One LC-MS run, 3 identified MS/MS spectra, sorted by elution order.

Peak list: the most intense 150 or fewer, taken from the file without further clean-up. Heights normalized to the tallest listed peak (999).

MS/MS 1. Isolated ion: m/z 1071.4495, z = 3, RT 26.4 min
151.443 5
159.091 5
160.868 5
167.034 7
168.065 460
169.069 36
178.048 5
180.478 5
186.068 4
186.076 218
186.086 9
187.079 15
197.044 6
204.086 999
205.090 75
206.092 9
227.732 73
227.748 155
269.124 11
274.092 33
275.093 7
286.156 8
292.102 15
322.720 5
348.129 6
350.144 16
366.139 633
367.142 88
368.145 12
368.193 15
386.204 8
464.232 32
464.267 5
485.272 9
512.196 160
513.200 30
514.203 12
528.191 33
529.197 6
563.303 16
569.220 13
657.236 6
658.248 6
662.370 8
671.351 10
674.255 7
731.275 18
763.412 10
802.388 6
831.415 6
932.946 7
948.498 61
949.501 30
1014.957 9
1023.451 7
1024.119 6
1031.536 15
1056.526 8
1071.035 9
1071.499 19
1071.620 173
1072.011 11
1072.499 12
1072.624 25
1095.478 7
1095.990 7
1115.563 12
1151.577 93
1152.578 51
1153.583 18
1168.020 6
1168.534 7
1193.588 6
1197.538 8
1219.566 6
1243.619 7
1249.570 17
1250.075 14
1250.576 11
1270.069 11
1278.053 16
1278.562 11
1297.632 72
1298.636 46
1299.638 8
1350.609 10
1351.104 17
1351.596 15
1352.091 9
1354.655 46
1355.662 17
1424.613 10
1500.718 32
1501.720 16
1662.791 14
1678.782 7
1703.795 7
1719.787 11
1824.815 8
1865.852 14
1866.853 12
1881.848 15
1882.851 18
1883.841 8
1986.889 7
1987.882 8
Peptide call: N(HexNAc5Hex5Fuc1NeuAc1)ATVVWMK at M+1, 0.90
Peak identities:
- y3, 464.23
- y4, 563.30
- b6, 671.35
- b3-H2O, 269.12
- b4-H2O, 368.19
- oxonium HexNAc-2H2O, 168.07
- oxonium HexNAc-H2O, 186.08
- oxonium HexNAc, 204.09
- oxonium NeuAc-H2O, 274.09
- oxonium NeuAc, 292.10
- oxonium HexHexNAc, 366.14
- oxonium HexHexNAcFuc, 512.20
- oxonium Hex2HexNAc, 528.19
- Y0, 948.50
- Y1, 1151.58
- Y1+Fuc, 1297.63
- Y2, 1354.66
- Y2+Fuc, 1500.72
- int. VW, 286.16
- oxonium HexNAc-2H2O iso1, 169.07
- oxonium HexNAc-H2O iso1, 187.08
- oxonium HexNAc iso1, 205.09
- oxonium HexNAc iso2, 206.09
- oxonium NeuAc-H2O iso1, 275.09
- oxonium HexHexNAc iso1, 367.14
- oxonium HexHexNAc iso2, 368.15
- oxonium HexHexNAcFuc iso1, 513.20
- oxonium HexHexNAcFuc iso2, 514.20
- oxonium Hex2HexNAc iso1, 529.20
- Y0 iso1, 949.50
- Y1 iso1, 1152.58
- Y1 iso2, 1153.58
- Y1+Fuc iso1, 1298.64
- Y1+Fuc iso2, 1299.64
- Y2 iso1, 1355.66
- Y2+Fuc iso1, 1501.72

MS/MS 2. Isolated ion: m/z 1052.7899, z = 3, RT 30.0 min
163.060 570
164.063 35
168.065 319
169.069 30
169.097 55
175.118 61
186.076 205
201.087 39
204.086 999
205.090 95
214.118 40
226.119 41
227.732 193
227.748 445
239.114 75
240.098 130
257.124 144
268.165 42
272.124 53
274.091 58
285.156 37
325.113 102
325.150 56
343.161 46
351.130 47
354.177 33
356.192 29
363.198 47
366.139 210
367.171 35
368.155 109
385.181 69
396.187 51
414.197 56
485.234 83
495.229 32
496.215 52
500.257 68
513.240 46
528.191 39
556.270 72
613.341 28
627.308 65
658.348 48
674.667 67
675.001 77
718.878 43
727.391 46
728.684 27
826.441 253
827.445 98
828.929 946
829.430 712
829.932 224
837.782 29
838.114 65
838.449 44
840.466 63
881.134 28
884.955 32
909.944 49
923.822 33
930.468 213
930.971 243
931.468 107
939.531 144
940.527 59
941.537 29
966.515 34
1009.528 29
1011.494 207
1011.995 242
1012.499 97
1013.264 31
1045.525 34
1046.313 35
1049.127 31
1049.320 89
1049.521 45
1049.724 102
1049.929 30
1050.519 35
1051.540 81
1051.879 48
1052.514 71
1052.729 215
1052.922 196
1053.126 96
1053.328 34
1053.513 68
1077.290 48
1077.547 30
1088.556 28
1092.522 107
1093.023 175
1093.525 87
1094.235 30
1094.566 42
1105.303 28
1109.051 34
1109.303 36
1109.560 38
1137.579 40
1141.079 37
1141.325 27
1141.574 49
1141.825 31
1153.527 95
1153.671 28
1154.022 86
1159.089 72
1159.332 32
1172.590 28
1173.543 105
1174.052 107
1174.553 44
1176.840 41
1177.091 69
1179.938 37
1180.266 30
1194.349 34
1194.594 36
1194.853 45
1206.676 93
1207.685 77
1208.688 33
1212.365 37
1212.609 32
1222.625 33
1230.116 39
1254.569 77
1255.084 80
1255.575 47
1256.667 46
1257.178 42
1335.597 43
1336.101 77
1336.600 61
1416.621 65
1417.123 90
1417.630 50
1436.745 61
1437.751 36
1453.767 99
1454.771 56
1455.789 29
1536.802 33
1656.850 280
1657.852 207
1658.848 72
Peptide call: GNETIVNLIHSTR plus an N-glycan near 1703 Da; its composition is open, 0.90
Peak identities:
- y1, 175.12
- y3, 363.20
- y4, 500.26
- y5, 613.34
- y7, 840.47
- y8, 939.53
- y10, 1153.67
- oxonium HexNAc-2H2O, 168.07
- oxonium HexNAc-H2O, 186.08
- oxonium HexNAc, 204.09
- oxonium HexHexNAc, 366.14
- oxonium Hex2HexNAc, 528.19
- Y3(3+), 674.67
- Y0(2+), 727.39
- Y4(3+), 728.68
- Y1(2+), 828.93
- Y2(2+), 930.47
- Y3(2+), 1011.49
- Y4(2+), 1092.52
- Y5(2+), 1173.54
- Y0, 1453.77
- Y1, 1656.85
- int. VN, 214.12
- oxonium HexNAc-2H2O iso1, 169.07
- oxonium HexNAc iso1, 205.09
- Y3(3+) iso1, 675.00
- Y1(2+) iso1, 829.43
- Y1(2+) iso2, 829.93
- Y2(2+) iso1, 930.97
- Y2(2+) iso2, 931.47
- y8 iso1, 940.53
- y8 iso2, 941.54
- Y3(2+) iso1, 1012.00
- Y3(2+) iso2, 1012.50
- Y4(2+) iso1, 1093.02
- Y4(2+) iso2, 1093.53
- Y5(2+) iso1, 1174.05
- Y5(2+) iso2, 1174.55
- Y0 iso1, 1454.77
- Y1 iso1, 1657.85
- Y1 iso2, 1658.85

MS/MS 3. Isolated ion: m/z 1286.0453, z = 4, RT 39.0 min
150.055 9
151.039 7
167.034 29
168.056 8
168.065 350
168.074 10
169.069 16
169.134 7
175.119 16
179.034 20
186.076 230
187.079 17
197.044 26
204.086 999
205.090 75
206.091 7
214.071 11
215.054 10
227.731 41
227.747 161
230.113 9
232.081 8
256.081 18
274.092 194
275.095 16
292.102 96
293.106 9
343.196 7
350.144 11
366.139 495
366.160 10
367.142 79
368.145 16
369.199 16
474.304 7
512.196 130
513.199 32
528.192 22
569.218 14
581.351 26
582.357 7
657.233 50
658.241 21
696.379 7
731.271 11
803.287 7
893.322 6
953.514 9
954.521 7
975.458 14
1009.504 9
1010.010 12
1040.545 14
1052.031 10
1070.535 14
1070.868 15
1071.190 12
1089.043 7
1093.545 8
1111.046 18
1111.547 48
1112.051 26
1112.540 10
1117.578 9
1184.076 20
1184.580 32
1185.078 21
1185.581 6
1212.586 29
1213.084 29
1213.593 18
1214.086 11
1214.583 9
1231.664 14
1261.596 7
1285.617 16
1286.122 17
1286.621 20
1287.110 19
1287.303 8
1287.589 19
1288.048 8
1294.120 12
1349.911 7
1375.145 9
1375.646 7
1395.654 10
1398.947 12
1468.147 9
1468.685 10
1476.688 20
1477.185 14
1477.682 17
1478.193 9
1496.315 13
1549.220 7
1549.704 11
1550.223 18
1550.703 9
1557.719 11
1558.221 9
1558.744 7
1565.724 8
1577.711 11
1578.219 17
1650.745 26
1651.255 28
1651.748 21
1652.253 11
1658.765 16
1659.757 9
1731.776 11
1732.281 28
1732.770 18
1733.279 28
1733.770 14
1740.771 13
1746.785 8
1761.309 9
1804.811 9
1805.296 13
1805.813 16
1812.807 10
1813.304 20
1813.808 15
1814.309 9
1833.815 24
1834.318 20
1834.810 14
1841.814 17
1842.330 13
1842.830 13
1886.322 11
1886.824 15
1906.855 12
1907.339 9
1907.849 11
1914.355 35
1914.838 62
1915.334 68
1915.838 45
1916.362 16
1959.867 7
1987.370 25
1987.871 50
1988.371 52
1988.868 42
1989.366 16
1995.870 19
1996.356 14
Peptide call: TQLTC(cam)FLN(HexNAc7Hex6Fuc1NeuAc2)SSGIDIVGHR at M+1, 0.90
Peak identities:
- y1, 175.12
- y3, 369.20
- y5, 581.35
- y10, 1040.55
- y14-NH3, 1557.72
- y15-NH3, 1658.77
- oxonium HexNAc-2H2O, 168.07
- oxonium HexNAc-H2O, 186.08
- oxonium HexNAc, 204.09
- oxonium NeuAc-H2O, 274.09
- oxonium NeuAc, 292.10
- oxonium HexHexNAc, 366.14
- oxonium HexHexNAcFuc, 512.20
- oxonium Hex2HexNAc, 528.19
- oxonium HexHexNAcNeuAc, 657.23
- Y1(2+), 1111.05
- Y1+Fuc(2+), 1184.08
- Y2(2+), 1212.59
- int. QLT, 343.20
- oxonium HexNAc-2H2O iso1, 169.07
- oxonium HexNAc-H2O iso1, 187.08
- oxonium HexNAc iso1, 205.09
- oxonium NeuAc-H2O iso1, 275.10
- oxonium NeuAc iso1, 293.11
- oxonium HexHexNAc iso1, 367.14
- oxonium HexHexNAc iso2, 368.15
- oxonium HexHexNAcFuc iso1, 513.20
- y5 iso1, 582.36
- oxonium HexHexNAcNeuAc iso1, 658.24
- Y1(2+) iso1, 1111.55
- Y1(2+) iso2, 1112.05
- Y1+Fuc(2+) iso1, 1184.58
- Y1+Fuc(2+) iso2, 1185.08
- Y1+Fuc(2+) iso3, 1185.58
- Y2(2+) iso1, 1213.08
- Y2(2+) iso2, 1213.59
- Y2(2+) iso3, 1214.09
- y15-NH3 iso1, 1659.76

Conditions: The proteins had been digested by trypsin. The data were collected using HCD fragmentation.